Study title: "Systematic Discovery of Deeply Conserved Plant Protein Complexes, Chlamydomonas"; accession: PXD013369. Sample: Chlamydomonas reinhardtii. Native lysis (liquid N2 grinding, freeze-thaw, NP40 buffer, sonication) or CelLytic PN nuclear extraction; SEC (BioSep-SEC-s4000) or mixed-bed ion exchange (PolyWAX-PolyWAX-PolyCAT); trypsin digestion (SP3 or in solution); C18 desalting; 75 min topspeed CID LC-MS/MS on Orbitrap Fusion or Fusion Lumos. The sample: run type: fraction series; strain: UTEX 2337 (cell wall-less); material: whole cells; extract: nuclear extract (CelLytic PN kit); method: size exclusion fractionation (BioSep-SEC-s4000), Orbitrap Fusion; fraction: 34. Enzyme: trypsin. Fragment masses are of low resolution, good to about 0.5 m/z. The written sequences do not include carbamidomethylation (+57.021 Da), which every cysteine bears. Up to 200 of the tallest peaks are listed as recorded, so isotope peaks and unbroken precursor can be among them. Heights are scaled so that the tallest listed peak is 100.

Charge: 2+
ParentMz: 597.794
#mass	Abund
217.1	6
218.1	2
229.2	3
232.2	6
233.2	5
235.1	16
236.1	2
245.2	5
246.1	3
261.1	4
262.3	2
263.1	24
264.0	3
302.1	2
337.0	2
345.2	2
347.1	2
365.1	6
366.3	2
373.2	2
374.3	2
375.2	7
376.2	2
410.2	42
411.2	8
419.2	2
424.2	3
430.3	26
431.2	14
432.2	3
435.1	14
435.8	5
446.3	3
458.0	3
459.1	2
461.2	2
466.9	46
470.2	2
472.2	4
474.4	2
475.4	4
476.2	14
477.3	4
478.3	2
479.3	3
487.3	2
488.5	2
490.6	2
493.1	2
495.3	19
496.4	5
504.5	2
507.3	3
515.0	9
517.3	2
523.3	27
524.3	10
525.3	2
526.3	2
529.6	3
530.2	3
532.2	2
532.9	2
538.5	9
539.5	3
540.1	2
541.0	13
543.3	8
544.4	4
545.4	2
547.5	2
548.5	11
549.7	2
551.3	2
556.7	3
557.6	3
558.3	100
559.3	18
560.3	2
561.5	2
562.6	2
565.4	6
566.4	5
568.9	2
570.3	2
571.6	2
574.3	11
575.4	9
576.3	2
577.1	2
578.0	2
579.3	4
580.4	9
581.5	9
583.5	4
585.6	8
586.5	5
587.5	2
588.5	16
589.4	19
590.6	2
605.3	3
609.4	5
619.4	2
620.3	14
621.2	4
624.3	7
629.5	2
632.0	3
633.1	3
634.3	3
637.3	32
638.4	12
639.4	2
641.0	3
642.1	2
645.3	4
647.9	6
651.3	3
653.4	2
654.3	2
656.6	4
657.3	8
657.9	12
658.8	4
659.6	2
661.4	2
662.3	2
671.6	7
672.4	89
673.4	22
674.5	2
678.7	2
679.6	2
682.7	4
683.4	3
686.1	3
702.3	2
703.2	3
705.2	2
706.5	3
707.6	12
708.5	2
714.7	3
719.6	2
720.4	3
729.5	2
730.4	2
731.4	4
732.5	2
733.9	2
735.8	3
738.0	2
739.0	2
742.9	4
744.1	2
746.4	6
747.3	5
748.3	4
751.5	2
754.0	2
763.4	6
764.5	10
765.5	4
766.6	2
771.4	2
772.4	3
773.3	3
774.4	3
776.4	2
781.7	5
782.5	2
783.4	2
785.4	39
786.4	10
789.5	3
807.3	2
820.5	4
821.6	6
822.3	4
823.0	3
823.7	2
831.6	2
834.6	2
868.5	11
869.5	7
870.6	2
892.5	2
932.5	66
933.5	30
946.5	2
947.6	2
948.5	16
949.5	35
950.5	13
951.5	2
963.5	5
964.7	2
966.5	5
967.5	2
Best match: VYFINPNDGR - very high, 99%
Mods: none
Molecular formula: C54H79N15O16
Cleavages seen: 8 of 9
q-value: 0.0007
From protein: Uncharacterized protein (CHLRE_17g709700v5, A0A2K3CPH0)
Protein's organism: Chlamydomonas reinhardtii
Fragment annotation: 232.2 y2; 347.1 y3; 461.2 y4; 558.3 y5; 672.4 y6; 785.4 y7; 932.5 y8; 466.9 y8²⁺; 548.5 y9²⁺; 263.1 b2; 410.2 b3; 523.3 b4; 637.3 b5; 963.5 b8; 245.2 b2-H2O; 620.3 b5-NH3; 235.1 a2; 495.3 a4; 411.2 b3+i; 524.3 b4+i; 559.3 y5+i; 621.2 b5-NH3+i; 638.4 b5+i; 673.4 y6+i; 786.4 y7+i; 933.5 y8+i